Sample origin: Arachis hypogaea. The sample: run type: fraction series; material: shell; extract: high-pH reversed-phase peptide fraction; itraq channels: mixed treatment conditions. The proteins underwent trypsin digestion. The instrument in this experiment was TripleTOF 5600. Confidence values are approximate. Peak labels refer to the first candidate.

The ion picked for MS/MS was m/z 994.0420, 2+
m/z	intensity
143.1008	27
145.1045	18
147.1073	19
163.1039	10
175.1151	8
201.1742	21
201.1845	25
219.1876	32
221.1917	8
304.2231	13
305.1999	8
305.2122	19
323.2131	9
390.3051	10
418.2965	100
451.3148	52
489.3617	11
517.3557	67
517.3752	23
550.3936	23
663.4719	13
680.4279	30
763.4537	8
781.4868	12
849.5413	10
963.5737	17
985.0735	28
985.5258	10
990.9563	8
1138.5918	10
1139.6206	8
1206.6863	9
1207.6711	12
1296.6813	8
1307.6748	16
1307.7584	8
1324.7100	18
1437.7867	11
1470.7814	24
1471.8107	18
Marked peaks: 451.3148 y1 +K(itraq8), 550.3936 y2 +V, 663.4719 y3 +I, 849.5413 y5 +GE, 963.5737 y6 +N, 1206.6863 y8 +NE, 1470.7814 y10 +YT, 418.2965 b1 +(itraq8)-L, 517.3557 b2 +V, 680.4279 b3 +Y, 781.4868 b4 +T, 1138.5918 b7 +NEN, 763.4537 b4-18, 390.3051 a1, 489.3617 a2, 985.0735 p-18^2+, 305.2122 whole tag
Proposed peptides:
* (itraq8)-LVYTNENGEIVK(itraq8) (prob. 50%)
* (itraq8)-LVYTNENGELVK(itraq8) (prob. 50%)
Mass alone cannot separate the I and L versions.